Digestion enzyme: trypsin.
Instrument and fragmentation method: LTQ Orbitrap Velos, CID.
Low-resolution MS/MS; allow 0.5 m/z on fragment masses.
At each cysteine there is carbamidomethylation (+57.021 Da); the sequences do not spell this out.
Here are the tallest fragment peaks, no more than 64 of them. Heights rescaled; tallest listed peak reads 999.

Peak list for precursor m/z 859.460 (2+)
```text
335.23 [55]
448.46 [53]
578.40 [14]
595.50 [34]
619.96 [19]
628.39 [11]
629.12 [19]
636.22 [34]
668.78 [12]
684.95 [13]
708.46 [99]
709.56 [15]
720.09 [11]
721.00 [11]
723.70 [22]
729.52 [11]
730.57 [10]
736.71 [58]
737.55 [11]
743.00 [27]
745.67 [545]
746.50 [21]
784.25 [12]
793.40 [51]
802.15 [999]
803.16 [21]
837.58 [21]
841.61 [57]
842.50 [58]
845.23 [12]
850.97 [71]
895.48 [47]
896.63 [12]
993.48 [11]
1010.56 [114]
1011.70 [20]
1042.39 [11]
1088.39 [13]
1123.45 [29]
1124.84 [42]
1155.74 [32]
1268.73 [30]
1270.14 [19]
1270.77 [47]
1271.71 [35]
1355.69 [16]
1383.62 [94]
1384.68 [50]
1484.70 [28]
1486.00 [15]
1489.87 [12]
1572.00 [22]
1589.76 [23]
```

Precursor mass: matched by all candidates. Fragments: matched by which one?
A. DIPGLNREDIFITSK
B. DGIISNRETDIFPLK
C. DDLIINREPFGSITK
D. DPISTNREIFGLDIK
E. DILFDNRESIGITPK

Answer: A

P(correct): 0.99
Explained peaks: 335.23 [y3], 595.50 [y5], 708.46 [y6], 709.56 [y6 13C], 743.00 [b13^2], 745.67 [y13^2], 802.15 [y14^2], 895.48 [b8], 896.63 [b8 13C], 1010.56 [b9], 1011.70 [b9 13C], 1123.45 [b10], 1270.77 [b11], 1271.71 [b11 13C], 1383.62 [b12], 1384.68 [b12 13C], 1484.70 [b13], 1572.00 [b14]